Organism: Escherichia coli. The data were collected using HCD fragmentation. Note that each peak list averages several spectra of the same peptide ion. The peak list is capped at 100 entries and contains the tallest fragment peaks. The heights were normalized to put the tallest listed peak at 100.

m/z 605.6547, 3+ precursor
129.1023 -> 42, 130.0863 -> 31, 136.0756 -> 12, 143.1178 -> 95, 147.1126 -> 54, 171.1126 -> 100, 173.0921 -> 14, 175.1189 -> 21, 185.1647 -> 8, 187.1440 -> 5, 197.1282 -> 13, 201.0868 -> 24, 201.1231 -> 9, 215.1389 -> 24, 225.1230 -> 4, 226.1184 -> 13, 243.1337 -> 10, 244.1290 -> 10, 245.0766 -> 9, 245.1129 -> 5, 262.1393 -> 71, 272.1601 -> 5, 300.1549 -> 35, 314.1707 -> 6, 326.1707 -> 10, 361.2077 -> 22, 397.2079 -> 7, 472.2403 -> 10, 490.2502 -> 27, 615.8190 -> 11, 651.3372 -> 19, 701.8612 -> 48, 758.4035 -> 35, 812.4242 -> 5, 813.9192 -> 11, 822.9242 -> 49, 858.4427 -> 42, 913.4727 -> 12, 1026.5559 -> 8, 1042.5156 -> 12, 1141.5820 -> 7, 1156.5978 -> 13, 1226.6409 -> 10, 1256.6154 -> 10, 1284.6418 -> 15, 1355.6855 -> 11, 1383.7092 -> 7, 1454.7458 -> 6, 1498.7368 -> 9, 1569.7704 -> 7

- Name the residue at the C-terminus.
  K = lysine.

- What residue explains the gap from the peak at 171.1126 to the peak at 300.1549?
  The interval measures 129.0423 and matches glutamate (E), residue mass 129.0426.

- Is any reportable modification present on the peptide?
  No.

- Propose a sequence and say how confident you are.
  VAELTALRDQIDEVDK
Assignment confidence: 99%
Lower-ranked matches: none in contention

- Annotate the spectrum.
  147.1126 y1, 262.1393 y2, 361.2077 y3, 490.2502 y4, 615.8190 y10++, 651.3372 y11++, 701.8612 y12++, 758.4035 y13++, 822.9242 y14++, 858.4427 y15++, 171.1126 b2, 300.1549 b3, 1454.7458 b13, 129.1023 y1-H2O, 130.0863 y1-NH3, 244.1290 y2-H2O, 245.1129 y2-NH3, 472.2403 y4-H2O, 1284.6418 y11-NH3, 813.9192 y14-H2O++, 143.1178 a2, 272.1601 a3, 173.0921 int(TA), 187.1440 int(LT-CO), 197.1282 int(LT-H2O), 201.0868 int(AE), 215.1389 int(LT), 225.1230 int(EL-H2O), 243.1337 int(EL), 245.0766 int(DE), 314.1707 int(AEL)

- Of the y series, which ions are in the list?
  y1, y2, y3, y4, y10, y11, y12, y13, y14 and y15.